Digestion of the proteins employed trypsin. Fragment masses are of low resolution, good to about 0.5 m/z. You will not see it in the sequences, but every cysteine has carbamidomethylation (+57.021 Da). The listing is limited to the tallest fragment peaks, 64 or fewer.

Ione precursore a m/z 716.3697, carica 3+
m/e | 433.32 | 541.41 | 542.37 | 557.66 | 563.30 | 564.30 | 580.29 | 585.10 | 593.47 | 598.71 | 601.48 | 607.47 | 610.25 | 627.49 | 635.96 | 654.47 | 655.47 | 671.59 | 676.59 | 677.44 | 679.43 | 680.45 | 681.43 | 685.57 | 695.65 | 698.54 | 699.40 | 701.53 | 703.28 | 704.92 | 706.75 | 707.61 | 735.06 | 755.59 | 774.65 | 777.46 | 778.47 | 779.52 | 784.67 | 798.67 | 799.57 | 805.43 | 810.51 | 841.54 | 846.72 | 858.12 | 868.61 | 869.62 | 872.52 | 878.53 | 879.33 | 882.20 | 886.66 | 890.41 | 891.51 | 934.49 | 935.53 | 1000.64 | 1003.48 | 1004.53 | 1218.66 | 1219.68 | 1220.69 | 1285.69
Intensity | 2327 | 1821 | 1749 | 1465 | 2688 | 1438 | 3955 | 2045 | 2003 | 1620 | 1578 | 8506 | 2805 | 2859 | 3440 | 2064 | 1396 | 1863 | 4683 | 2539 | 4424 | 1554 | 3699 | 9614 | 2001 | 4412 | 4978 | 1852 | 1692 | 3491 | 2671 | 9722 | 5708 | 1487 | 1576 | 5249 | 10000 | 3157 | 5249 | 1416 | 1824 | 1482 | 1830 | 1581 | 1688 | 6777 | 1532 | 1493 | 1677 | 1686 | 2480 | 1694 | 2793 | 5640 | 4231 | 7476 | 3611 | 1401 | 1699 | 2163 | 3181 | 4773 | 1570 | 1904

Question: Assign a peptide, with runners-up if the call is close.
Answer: GMALNLERDNVGVVVFGNDK (confidence 0.99)

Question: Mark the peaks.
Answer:
433.32  y4
557.66  b10++
563.30  y5-NH3
580.29  y5
607.47  b11++
635.96  b12++
679.43  y6
680.45  y6 isotope
685.57  b13++
735.06  b14++
774.65  y14++
778.47  y7
779.52  y7 isotope
784.67  b15++
858.12  b16++
886.66  b17++
934.49  y9
935.53  y9 isotope
1000.64  b9